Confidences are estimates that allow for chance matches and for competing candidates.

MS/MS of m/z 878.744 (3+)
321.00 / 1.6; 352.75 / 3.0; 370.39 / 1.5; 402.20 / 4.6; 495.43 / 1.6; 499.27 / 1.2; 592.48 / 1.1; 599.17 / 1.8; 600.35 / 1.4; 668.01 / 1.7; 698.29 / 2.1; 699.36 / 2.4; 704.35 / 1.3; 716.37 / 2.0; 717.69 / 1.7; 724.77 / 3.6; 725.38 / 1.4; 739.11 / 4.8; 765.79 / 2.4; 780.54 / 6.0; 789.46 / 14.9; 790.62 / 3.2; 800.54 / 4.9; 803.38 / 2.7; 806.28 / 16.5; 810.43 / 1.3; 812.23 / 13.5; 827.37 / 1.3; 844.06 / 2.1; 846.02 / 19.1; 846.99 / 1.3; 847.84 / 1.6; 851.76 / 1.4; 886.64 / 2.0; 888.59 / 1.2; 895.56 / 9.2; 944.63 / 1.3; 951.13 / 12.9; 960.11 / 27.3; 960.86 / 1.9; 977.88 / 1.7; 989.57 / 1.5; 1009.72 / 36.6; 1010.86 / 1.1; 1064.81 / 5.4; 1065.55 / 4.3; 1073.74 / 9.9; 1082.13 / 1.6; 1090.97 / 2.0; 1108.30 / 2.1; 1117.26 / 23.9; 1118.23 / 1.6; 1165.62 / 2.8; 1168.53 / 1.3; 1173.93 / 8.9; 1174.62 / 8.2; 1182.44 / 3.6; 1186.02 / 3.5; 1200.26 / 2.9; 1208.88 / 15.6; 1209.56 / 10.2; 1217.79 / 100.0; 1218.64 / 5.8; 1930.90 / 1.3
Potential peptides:
1) SISNSQVEVLENC[Trioxidation]GHSVVM[Oxidation]ERPR | high, 85%
2) something else | very low, 15%
Chemical formula: C105H176N34O41S2; Theoretical neutral mass: 2633.2174 Da; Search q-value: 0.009; Protein: Monoacylglycerol lipase ABHD6 (Abhd6, Q8R2Y0); Location: 292-314; Precursor neutral mass: 2633.210 Da; Order not fixed by the main ion series: S1-I2, N12-V17, M19-R21, P22-R23
Peaks accounted for:
321.00 / 1.6 "none"; 352.75 / 3.0 "y5²⁺"; 370.39 / 1.5 "none"; 402.20 / 4.6 "b4"; 495.43 / 1.6 "none"; 499.27 / 1.2 "none"; 592.48 / 1.1 "none"; 599.17 / 1.8 "none"; 600.35 / 1.4 "none"; 668.01 / 1.7 "none"; 698.29 / 2.1 "b7-H2O"; 699.36 / 2.4 "b7-NH3"; 704.35 / 1.3 "none"; 716.37 / 2.0 "none"; 717.69 / 1.7 "none"; 724.77 / 3.6 "y12²⁺"; 725.38 / 1.4 "none"; 739.11 / 4.8 "none"; 765.79 / 2.4 "none"; 780.54 / 6.0 "y13-H2O²⁺"; 789.46 / 14.9 "y13²⁺"; 790.62 / 3.2 "none"; 800.54 / 4.9 "none"; 803.38 / 2.7 "y6"; 806.28 / 16.5 "y21-H2O³⁺"; 810.43 / 1.3 "none"; 812.23 / 13.5 "y21³⁺"; 827.37 / 1.3 "none"; 844.06 / 2.1 "none"; 846.02 / 19.1 "y14²⁺"; 846.99 / 1.3 "none"; 847.84 / 1.6 "none"; 851.76 / 1.4 "none"; 886.64 / 2.0 "none"; 888.59 / 1.2 "none"; 895.56 / 9.2 "y15²⁺"; 944.63 / 1.3 "none"; 951.13 / 12.9 "y16-H2O²⁺"; 960.11 / 27.3 "y16²⁺"; 960.86 / 1.9 "none"; 977.88 / 1.7 "none"; 989.57 / 1.5 "none"; 1009.72 / 36.6 "y17²⁺"; 1010.86 / 1.1 "none"; 1064.81 / 5.4 "none"; 1065.55 / 4.3 "none"; 1073.74 / 9.9 "y18²⁺"; 1082.13 / 1.6 "none"; 1090.97 / 2.0 "none"; 1108.30 / 2.1 "none"; 1117.26 / 23.9 "y19²⁺"; 1118.23 / 1.6 "none"; 1165.62 / 2.8 "none"; 1168.53 / 1.3 "none"; 1173.93 / 8.9 "y20²⁺"; 1174.62 / 8.2 "none"; 1182.44 / 3.6 "b21²⁺"; 1186.02 / 3.5 "none"; 1200.26 / 2.9 "none"; 1208.88 / 15.6 "y21-H2O²⁺ or y21-NH3²⁺"; 1209.56 / 10.2 "none"; 1217.79 / 100.0 "y21²⁺"; 1218.64 / 5.8 "none"; 1930.90 / 1.3 "b18"

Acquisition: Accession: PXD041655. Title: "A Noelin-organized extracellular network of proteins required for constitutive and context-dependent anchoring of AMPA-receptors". The study covers Mus musculus and Rattus norvegicus. Recorded for this sample: method: Orbitrap Elite, nanoLC-MS/MS, CID top-10, positive; genotype: wild type; treatment: affinity purification with anti-GluA1-4 antibody mix. The sample was digested using trypsin. Fragmentation used: CID. Fragment tolerance: 0.5 m/z.